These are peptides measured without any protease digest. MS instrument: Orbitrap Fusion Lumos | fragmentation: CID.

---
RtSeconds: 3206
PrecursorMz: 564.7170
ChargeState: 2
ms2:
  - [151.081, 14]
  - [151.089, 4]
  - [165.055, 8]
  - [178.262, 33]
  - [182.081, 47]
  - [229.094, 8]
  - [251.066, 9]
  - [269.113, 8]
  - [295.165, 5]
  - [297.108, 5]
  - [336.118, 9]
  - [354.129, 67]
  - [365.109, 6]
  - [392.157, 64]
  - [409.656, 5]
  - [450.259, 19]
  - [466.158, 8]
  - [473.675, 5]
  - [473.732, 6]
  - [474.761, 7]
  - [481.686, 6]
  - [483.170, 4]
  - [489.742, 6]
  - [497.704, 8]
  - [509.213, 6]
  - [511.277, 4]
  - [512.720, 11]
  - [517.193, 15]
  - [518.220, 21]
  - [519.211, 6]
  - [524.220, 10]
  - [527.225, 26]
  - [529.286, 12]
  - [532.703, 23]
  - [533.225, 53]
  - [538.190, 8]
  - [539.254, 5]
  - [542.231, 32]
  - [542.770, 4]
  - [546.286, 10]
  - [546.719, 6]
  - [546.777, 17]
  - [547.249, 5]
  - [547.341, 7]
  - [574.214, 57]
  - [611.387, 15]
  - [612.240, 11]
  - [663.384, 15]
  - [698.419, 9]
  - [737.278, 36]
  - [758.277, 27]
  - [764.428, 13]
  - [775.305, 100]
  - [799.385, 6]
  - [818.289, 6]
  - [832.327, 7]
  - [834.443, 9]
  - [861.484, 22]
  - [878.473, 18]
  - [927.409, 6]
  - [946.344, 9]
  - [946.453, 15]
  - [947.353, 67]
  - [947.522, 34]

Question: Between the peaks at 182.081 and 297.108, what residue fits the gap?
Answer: Here the gap is 115.027, a match for aspartate (D) with its residue mass of 115.027.

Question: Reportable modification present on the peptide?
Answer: No, nothing to report.

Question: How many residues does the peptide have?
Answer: The peptide is 9 residues long.

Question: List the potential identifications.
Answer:
- NNYYGYGDY	0.99

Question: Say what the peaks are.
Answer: {"y1": 182.081, "y2": 297.108, "y3": 354.129, "y4": 517.193, "y5": 574.214, "y6": 737.278, "b2": 229.094, "b3": 392.157, "b5": 612.240, "b6": 775.305, "b7": 832.327, "b8": 947.353, "y3-H2O": 336.118, "b4-NH3": 538.190, "b6-NH3": 758.277}

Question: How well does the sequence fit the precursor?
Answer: Calculated m/z: 564.7171; error: -0.1 ppm.

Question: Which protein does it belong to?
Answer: Heterogeneous nuclear ribonucleoprotein D0 (HNRNPD, Q14103), residues 324 to 332.

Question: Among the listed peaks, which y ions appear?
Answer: y1, y2, y3, y4, y5 and y6.

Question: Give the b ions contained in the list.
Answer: b2, b3, b5, b6, b7 and b8.